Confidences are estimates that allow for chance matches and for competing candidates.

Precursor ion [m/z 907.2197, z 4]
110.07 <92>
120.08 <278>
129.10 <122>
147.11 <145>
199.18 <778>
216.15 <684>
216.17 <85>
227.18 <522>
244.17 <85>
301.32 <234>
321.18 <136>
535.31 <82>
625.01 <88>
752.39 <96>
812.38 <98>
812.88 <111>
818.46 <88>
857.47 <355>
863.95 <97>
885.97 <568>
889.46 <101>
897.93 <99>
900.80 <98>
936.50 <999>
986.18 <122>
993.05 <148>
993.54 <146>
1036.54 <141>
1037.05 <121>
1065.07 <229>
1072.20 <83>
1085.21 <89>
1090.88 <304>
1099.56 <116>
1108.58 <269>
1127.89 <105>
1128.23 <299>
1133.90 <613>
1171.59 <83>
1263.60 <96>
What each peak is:
y1 147.11
y3 321.18
y5 535.31
y8 818.46
y13²⁺ 752.39
y15²⁺ 857.47
y16²⁺ 885.97
y17²⁺ 936.50
y18²⁺ 993.05
y20²⁺ 1065.07
y21²⁺ 1108.58
y30³⁺ 1090.88
y31³⁺ 1133.90
y32³⁺ 1171.59
b2 227.18
b11 1263.60
y1-H2O 129.10
y21-H2O²⁺ 1099.56
b15-H2O²⁺ 812.38
b15-NH3²⁺ 812.88
a2 199.18
imm H 110.07
imm F 120.08
Peptide candidates: {"LLEGEETRFSTFSGSITGPLYTHRQPSVTISSK": "probable, 90%"}
Elemental formula: C160H253N43O53 | Calculated mass: 3624.8424 Da | Bond coverage: 15 of 32 | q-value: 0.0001 | Protein: Neurofilament medium polypeptide (Nefm, P08553) | Taxon: Mus musculus | Observed mass: 3624.850 Da | Residues the ladder does not order: G4-T11, G14-S15, P19-L20, Y21-Q25, P26-V28, T29-I30

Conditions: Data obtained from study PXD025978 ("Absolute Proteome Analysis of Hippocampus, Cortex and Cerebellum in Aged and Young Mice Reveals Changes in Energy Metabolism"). The sample was obtained from Mus musculus. Experimental condition: strain: C57BL/10J; extract: SDS lysate, MED FASP LysC and trypsin digest. Proteins were proteolysed with trypsin. Fragment spectra were generated by HCD and measured on Q Exactive HF.